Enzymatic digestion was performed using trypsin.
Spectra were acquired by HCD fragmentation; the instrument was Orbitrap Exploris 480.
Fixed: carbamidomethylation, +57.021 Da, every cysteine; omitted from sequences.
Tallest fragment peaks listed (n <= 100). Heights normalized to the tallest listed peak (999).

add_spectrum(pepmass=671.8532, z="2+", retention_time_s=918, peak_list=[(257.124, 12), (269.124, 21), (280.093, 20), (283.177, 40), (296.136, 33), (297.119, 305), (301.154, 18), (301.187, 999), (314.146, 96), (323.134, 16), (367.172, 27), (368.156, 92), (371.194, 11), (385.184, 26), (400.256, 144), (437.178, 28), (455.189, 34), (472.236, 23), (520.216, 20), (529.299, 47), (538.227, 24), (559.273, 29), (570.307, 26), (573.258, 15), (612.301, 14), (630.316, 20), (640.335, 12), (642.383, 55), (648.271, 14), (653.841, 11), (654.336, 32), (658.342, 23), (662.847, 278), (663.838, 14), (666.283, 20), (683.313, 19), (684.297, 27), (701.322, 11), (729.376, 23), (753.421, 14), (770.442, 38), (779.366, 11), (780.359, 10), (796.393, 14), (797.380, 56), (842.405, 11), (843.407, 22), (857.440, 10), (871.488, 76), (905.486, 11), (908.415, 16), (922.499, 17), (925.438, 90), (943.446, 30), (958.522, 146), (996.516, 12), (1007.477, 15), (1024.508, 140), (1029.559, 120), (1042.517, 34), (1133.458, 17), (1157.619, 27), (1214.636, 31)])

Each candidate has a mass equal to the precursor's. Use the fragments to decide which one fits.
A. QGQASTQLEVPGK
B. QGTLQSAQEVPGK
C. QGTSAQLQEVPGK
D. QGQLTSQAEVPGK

The answer is QGQASTQLEVPGK, option A. Number of matched b and y ions: 16 for A, 7 for B, 9 for C and 9 for D.

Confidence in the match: 99%
Annotated peaks:
257.12: internal GQA
283.18: y3-H2O
296.14: b3-H2O
297.12: b3-NH3
301.19: y3
314.15: b3
367.17: b4-H2O
368.16: b4-NH3
371.19: internal QLE
385.18: b4
400.26: y4
455.19: b5-NH3
529.30: y5
570.31: y11-H2O++
573.26: b6
642.38: y6
662.85: p-H2O++
683.31: b7-H2O
684.30: b7-NH3
701.32: b7
753.42: y7-NH3
770.44: y7
796.39: b8-H2O
797.38: b8-NH3
871.49: y8
925.44: b9-H2O
943.45: b9
958.52: y9
1024.51: b10-H2O
1029.56: y10
1042.52: b10
1157.62: y11
1214.64: y12